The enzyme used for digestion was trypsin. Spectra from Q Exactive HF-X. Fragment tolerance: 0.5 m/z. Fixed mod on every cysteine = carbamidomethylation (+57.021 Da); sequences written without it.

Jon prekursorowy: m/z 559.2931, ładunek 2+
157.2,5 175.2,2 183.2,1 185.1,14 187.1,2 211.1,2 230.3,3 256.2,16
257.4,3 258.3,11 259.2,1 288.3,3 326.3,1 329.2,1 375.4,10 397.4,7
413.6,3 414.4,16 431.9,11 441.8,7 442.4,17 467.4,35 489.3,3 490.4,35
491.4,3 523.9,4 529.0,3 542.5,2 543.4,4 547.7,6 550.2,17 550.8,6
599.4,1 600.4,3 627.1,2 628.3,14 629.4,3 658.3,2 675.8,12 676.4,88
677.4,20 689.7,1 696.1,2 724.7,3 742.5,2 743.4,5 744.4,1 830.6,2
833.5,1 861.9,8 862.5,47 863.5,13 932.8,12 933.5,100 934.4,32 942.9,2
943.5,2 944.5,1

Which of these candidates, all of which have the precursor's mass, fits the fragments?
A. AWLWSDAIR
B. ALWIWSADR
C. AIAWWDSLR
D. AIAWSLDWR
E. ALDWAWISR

Answer: C
Looking at matched b and y ions, we get 6 for A, 6 for B, 17 for C, 12 for D and 8 for E.

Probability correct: 0.99
Interpreted peaks:
- 185.1: b2
- 256.2: b3
- 288.3: y2
- 375.4: y3
- 431.9: y6++
- 442.4: b4
- 467.4: y7++
- 490.4: y4
- 491.4: y4 isotope
- 523.9: y8++
- 550.2: prec-H2O++
- 600.4: a5
- 628.3: b5
- 629.4: b5 isotope
- 676.4: y5
- 677.4: y5 isotope
- 743.4: b6
- 744.4: b6 isotope
- 862.5: y6
- 863.5: y6 isotope
- 933.5: y7
- 934.4: y7 isotope
- 943.5: b8
- 944.5: b8 isotope